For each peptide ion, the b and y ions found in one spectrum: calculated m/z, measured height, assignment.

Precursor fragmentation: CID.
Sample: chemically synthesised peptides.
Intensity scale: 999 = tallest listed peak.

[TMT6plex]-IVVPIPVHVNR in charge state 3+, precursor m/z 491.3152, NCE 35
263.148 190 y4²⁺
289.162 30 y2
312.682 20 y5²⁺
361.209 999 y6²⁺
388.230 100 y3
442.323 50 b2
466.277 50 y8²⁺
525.289 280 y4
541.391 819 b3
542.858 280 b8²⁺
592.392 20 b9²⁺
624.358 80 y5
638.444 10 b4
649.413 10 b10²⁺
721.410 829 y6
751.528 629 b5
947.649 30 b7

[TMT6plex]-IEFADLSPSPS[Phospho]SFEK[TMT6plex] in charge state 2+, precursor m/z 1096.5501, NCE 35
343.254 60 b1
376.276 500 y1
472.297 140 b2
505.318 80 y2
545.755 20 y7²⁺
594.281 20 y8²⁺
619.365 140 b3
637.797 20 y9²⁺
652.387 80 y3
690.402 170 b4
694.339 40 y10²⁺
739.419 290 y4
751.852 40 y11²⁺
787.371 60 y12²⁺
805.429 889 b5
860.905 50 y13²⁺
906.417 300 y5
918.513 569 b6
925.427 90 y14²⁺
1003.470 629 y6
1005.545 999 b7
1102.598 50 b8
1187.555 320 y8
1189.630 280 b9
1274.587 180 y9
1286.683 50 b10
1387.671 220 y10
1453.681 30 b11
1502.698 70 y11
1540.713 10 b12
1573.735 20 y12
1687.782 20 b13
1720.803 40 y13
1816.824 80 b14
1849.846 20 y14

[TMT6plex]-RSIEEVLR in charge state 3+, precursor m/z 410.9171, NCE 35
175.119 310 y1
193.639 180 b1²⁺
237.155 130 b2²⁺
258.661 20 y4²⁺
288.203 160 y2
293.697 40 b3²⁺
358.219 450 b4²⁺
379.724 10 y6²⁺
386.271 10 b1
387.271 310 y3
422.740 999 b5²⁺
472.274 719 b6²⁺
473.303 500 b2
516.314 460 y4
528.816 450 b7²⁺
586.387 30 b3
645.357 210 y5
715.430 10 b4
758.441 80 y6
844.473 50 b5
845.473 60 y7
943.541 80 b6

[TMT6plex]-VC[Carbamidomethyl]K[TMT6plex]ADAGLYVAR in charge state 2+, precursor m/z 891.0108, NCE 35
329.239 40 b1
345.224 10 y3
489.269 80 b2
508.288 30 y4
580.829 70 b7²⁺
621.372 10 y5
637.371 140 b8²⁺
646.880 20 y10²⁺
678.393 50 y6
718.902 200 b9²⁺
726.895 70 y11²⁺
749.430 999 y7
768.436 160 b10²⁺
803.955 190 b11²⁺
846.527 110 b3
864.457 130 y8
917.564 50 b4
935.495 90 y9
1032.591 909 b5
1103.628 30 b6
1160.650 10 b7
1273.734 30 b8
1292.752 50 y10
1436.797 40 b9
1452.783 90 y11
1535.866 30 b10
1606.903 70 b11

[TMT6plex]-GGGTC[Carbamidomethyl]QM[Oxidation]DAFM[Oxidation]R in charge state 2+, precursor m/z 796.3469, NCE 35
287.192 20 b1
344.213 20 b2
401.235 20 b3
469.223 30 y3
502.282 40 b4
540.260 809 y4
655.287 40 y5
662.313 60 b5
930.381 20 y7
937.407 40 b7
1052.434 999 b8
1090.411 10 y8
1123.471 100 b9
1248.481 10 y10
1270.539 80 b10
1305.502 30 y11
1417.575 50 b11

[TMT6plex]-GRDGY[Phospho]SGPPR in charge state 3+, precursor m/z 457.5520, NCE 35
175.119 170 y1
185.116 100 y3²⁺
213.627 30 y4²⁺
222.150 180 b2²⁺
257.143 40 y5²⁺
272.172 90 y2
279.664 999 b3²⁺
287.192 50 b1
308.174 200 b4²⁺
369.224 370 y3
378.657 90 y6²⁺
407.168 240 y7²⁺
426.246 460 y4
429.689 370 b5²⁺
443.293 300 b2
464.682 70 y8²⁺
473.205 599 b6²⁺
501.716 769 b7²⁺
513.278 340 y5
542.732 60 y9²⁺
550.242 460 b8²⁺
558.320 110 b3
598.769 370 b9²⁺
756.308 190 y6
813.329 340 y7
928.356 20 y8
1002.424 20 b7

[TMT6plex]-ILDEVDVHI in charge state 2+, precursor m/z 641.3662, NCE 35
269.161 200 y2
343.254 120 b1
368.229 240 y3
456.338 20 b2
470.243 10 y8²⁺
483.256 40 y4
571.365 160 b3
575.819 999 b8²⁺
582.325 30 y5
700.408 90 b4
711.367 70 y6
799.476 50 b5
826.394 10 y7
914.503 809 b6
939.478 150 y8
1013.572 729 b7

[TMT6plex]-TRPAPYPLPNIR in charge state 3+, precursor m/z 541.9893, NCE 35
175.119 140 y1
244.163 60 b2²⁺
250.153 10 y4²⁺
288.203 50 y2
292.690 20 b3²⁺
306.695 20 y5²⁺
328.208 120 b4²⁺
331.218 20 b1
355.221 60 y6²⁺
376.734 190 b5²⁺
402.246 20 y3
436.753 20 y7²⁺
458.266 509 b6²⁺
485.279 220 y8²⁺
487.319 110 b2
499.299 500 y4
506.793 490 b7²⁺
520.798 190 y9²⁺
563.335 450 b8²⁺
569.324 50 y10²⁺
584.372 60 b3
612.383 180 y5
647.375 30 y11²⁺
655.409 160 b4
668.882 999 b10²⁺
709.436 899 y6
725.424 400 b11²⁺
752.462 10 b5
872.499 40 y7
915.525 60 b6
969.552 120 y8
1040.589 10 y9
1125.662 30 b8
1137.641 50 y10
1336.757 20 b10

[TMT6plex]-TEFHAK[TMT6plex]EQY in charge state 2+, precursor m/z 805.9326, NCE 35
310.140 10 y2
331.218 80 b1
460.260 340 b2
502.772 30 y6²⁺
576.306 30 y7²⁺
586.845 260 b6²⁺
607.329 250 b3
640.827 20 y8²⁺
651.366 949 b7²⁺
715.396 999 b8²⁺
744.388 310 b4
796.440 350 y4
815.425 90 b5
867.477 340 y5
1004.536 320 y6
1151.605 270 y7
1172.683 20 b6
1280.647 110 y8
1301.725 20 b7